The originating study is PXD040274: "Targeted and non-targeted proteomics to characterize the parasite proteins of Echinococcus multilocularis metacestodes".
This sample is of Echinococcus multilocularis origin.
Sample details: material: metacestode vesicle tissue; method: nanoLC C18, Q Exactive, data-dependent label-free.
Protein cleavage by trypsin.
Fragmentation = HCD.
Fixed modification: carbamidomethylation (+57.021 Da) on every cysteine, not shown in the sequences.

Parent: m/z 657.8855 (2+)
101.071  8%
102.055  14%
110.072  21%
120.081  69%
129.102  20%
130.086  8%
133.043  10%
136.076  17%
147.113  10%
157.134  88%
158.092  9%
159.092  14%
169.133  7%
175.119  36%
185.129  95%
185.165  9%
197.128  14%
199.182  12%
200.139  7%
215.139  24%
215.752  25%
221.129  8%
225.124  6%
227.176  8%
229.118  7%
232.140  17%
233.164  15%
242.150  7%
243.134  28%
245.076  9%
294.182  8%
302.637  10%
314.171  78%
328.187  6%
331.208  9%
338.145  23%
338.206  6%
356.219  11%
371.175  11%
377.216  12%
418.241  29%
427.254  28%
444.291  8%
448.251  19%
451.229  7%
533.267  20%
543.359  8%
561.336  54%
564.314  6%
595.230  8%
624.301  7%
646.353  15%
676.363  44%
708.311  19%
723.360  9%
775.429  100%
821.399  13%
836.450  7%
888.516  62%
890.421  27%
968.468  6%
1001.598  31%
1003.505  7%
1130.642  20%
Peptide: ALELIVDLATTR
Confidence in the match: almost certain
Modified residues: none; Chemical formula: C58H103N15O19; Explained intensity: 59%; Bond coverage: 9 of 11; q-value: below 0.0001; Protein: Coatomer subunit beta (EmuJ_000777200, A0A068Y5X9)
Annotated peaks:
immonium E: 102.055
a2+: 157.134
y1-NH3+: 158.092
y1+: 175.119
b2+: 185.129
internal LI-CO: 199.182
internal LE-CO: 215.139
internal LE-H2O: 225.124
internal LI: 227.176
internal DL: 229.118
internal LE: 243.134
b3+: 314.171
internal IVD: 328.187
internal LEL-H2O: 338.206
internal LEL: 356.219
y3+: 377.216
b4+: 427.254
y4+: 448.251
y5+: 561.336
y6+: 676.363
y7+: 775.429
y8+: 888.516
y9+: 1001.598
y10+: 1130.642
Probable second peptide in the scan: EHAPCLIFIDEIDSVGR, charge 3, m/z 657.66; its peaks: y2+ 232.140, y3+ 331.208, b3+ 338.145, y4+ 418.241, y5+ 533.267, b5+ 595.230, y6+ 646.353, b6+ 708.311, b7+ 821.399, y8+ 890.421, b8+ 968.468, y9+ 1003.505